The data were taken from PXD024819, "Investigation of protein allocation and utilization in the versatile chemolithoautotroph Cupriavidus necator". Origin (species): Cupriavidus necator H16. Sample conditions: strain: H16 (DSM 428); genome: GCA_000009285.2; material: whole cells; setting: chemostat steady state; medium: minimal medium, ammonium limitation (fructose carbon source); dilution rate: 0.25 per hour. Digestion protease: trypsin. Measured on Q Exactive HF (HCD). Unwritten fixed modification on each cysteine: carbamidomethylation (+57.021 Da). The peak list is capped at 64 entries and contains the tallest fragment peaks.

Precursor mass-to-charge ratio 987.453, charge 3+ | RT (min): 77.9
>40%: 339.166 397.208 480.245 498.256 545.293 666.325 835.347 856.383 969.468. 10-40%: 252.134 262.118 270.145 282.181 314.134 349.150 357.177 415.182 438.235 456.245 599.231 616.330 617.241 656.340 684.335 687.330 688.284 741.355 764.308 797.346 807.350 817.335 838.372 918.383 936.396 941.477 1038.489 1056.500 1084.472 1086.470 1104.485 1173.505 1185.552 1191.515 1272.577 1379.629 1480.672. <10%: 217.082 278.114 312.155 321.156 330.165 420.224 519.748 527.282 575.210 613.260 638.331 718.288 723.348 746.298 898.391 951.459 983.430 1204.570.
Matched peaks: [(545.293, "y6"), (616.330, "y7 +A"), (1379.629, "y14"), (282.181, "b3 +(+26.02)-AAL"), (397.208, "b4 +D"), (498.256, "b5 +T"), (684.335, "b6 +W"), (741.355, "b7 +G"), (856.383, "b8 +D"), (969.468, "b9 +I"), (1056.500, "b10 +S"), (1480.672, "b13 +FNY"), (527.282, "y6-H2O"), (480.245, "b5-H2O"), (666.325, "b6-H2O"), (723.348, "b7-H2O"), (838.372, "b8-H2O"), (951.459, "b9-H2O"), (1038.489, "b10-H2O"), (1185.552, "b11-H2O"), (656.340, "a6"), (941.477, "a9"), (217.082, "DT internal"), (252.134, "APT-H2O internal"), (262.118, "FN internal"), (270.145, "APT internal"), (278.114, "NY internal"), (312.155, "LDT-H2O internal"), (314.134, "PTD internal"), (330.165, "LDT internal"), (349.150, "SFN internal"), (357.177, "PTAS internal"), (415.182, "TPTD internal"), (456.245, "PTASV internal"), (617.241, "PTDTSD internal")]
Likeliest peptide: (+26.02)-AALDTWGDISFNYTPTDTSDFAPTASVA [0.40]